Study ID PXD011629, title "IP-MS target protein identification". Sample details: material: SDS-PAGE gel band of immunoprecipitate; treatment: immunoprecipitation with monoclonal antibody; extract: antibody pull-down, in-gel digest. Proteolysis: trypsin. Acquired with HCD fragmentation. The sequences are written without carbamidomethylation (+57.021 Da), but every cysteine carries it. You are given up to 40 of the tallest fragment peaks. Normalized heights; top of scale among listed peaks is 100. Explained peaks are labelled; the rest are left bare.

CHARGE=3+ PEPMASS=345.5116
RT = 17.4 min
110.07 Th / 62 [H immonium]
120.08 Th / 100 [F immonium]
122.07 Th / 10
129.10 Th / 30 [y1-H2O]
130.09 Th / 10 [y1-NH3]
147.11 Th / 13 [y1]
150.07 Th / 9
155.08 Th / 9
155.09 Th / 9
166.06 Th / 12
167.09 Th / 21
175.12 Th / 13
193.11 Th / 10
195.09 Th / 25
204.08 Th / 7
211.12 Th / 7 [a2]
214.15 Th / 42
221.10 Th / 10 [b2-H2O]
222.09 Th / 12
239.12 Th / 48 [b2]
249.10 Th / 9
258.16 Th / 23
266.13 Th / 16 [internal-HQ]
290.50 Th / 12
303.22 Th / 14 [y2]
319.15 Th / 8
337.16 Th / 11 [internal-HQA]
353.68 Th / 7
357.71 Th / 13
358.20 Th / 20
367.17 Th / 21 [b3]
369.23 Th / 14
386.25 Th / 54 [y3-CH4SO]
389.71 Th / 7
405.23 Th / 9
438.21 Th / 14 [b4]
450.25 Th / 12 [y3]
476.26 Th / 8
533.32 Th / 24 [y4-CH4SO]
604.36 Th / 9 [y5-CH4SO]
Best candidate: THQAFM(+15.99)RK
Confidence: 99%
Modified residues: oxidation on M6; Error: +0.2 ppm; Share of listed intensity explained: 60%; Cleavages seen: 6 of 7; Organism: Homo sapiens; Residues the ladder does not order: T1-H2